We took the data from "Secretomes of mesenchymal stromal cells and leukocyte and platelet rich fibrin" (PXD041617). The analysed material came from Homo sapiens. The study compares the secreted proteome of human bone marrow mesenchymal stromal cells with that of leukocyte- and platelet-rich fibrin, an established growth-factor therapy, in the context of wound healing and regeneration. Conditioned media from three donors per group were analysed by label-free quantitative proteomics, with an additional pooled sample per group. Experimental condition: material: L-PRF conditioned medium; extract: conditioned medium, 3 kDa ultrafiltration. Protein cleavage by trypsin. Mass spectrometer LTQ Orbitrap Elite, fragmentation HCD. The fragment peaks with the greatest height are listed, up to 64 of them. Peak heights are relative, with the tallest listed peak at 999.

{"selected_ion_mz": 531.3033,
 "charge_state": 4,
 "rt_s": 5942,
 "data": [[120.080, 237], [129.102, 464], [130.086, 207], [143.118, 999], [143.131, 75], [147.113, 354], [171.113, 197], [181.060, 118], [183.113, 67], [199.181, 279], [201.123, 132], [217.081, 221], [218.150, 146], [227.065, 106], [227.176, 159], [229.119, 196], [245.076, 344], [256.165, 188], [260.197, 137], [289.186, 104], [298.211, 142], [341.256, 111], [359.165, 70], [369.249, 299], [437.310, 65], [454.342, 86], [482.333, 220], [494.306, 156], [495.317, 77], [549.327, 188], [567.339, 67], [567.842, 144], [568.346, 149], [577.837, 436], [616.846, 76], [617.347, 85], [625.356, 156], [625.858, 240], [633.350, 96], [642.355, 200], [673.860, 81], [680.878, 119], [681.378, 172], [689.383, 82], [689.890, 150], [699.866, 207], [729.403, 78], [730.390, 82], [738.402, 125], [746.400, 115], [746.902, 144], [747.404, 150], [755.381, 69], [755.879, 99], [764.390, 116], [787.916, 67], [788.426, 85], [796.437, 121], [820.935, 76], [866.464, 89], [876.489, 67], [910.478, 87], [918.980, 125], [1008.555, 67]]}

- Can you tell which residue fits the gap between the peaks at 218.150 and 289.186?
  The peaks are 71.036 apart, matching alanine (A) with residue mass 71.037.

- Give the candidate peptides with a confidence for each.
  LLAALLEDEGGSGRPLLQAAK, near certain, 99%

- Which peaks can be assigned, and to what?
    129.102 y1-H2O
  577.837 y12++
  147.113 y1
  369.249 b4
  199.181 a2
  482.333 b5
  130.086 y1-NH3
  699.866 y14++
  642.355 y13++
  549.327 y11++
  256.165 internal-LAA
  227.176 b2
  218.150 y2
  298.211 b3
  201.123 y2-NH3
  764.390 y15++
  341.256 a4
  289.186 y3
  755.879 y15-NH3++
  633.350 y13-H2O++
  454.342 a5
  788.426 b16-NH3++
  820.935 y16++
  755.381 y15-H2O++